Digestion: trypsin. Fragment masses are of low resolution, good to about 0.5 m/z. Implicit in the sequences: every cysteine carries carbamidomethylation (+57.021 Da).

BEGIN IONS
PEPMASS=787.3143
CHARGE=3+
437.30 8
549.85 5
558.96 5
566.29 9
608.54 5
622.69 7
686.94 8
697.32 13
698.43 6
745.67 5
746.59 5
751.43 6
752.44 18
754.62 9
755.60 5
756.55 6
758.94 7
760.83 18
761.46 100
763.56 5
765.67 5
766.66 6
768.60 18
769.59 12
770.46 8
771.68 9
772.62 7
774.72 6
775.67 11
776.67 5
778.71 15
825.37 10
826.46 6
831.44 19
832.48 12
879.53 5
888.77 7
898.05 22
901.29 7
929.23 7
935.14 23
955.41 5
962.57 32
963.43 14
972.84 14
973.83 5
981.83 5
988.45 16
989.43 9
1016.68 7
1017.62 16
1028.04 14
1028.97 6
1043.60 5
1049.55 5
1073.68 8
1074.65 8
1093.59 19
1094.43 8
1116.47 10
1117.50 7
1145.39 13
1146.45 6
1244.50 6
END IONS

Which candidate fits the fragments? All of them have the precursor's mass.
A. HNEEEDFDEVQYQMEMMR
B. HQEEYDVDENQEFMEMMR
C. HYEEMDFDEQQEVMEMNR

Candidate A.

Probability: 0.99
Fragment ions: 437.30 y3; 566.29 y4; 608.54 y9²⁺; 622.69 b10²⁺; 686.94 b11²⁺; 697.32 y5; 698.43 y5+i; 768.60 b12²⁺; 825.37 y6; 826.46 y6+i; 898.05 b14²⁺; 901.29 b7; 962.57 b15²⁺; 988.45 y7; 989.43 y7+i; 1028.04 b16²⁺; 1093.59 b17²⁺; 1116.47 y8; 1117.50 y8+i; 1145.39 b9; 1146.45 b9+i; 1244.50 b10